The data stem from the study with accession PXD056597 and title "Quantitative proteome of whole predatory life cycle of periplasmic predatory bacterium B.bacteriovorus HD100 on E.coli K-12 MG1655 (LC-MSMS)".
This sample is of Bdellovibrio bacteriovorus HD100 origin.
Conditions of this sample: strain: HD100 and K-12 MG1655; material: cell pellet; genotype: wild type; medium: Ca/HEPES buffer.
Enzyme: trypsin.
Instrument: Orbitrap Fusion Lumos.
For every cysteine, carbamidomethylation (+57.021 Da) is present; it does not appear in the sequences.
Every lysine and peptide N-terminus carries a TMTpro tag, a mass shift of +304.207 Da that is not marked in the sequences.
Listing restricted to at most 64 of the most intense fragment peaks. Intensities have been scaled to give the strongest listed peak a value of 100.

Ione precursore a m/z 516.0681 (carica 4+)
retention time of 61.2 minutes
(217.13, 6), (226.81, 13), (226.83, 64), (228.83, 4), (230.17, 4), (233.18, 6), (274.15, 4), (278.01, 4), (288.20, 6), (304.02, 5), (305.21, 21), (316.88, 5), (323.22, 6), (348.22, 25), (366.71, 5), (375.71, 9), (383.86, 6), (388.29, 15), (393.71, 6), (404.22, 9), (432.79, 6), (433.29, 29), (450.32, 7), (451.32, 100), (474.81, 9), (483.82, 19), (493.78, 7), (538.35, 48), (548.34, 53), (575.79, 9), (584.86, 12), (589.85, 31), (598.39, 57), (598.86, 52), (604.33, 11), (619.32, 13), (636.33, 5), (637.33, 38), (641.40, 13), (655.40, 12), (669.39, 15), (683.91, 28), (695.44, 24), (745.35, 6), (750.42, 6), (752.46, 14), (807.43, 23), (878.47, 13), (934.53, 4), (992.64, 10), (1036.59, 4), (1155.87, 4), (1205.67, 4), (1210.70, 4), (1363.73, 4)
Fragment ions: 305.21: whole tag | 348.22: y3++ | 433.29: b2++ | 451.32: y1+ | 474.81: b3-H2O++ | 483.82: b3++ | 548.34: b4++ | 589.85: b5-H2O++ | 598.39: y2+ | 598.86: b5++ | 655.40: b6++ | 683.91: b7++ | 695.44: y3+ | 752.46: y4+
Peptide: QKTETLGPFK
Certainty: 0.99
Mods: only the fixed ones
Molecular formula: C76[13C]21H160N16[15N]6O25
Precursor mass error: -0.9 ppm
Bond coverage: 8 of 9
Stretches of unproven order: Q1-K2
Likely also present: GMGSLGAMSK (3+, m/z 516.29): 538.35: y2+ | 637.33: b4+ | 669.39: y3+ | 750.42: b5+ | 807.43: b6+ | 878.47: b7+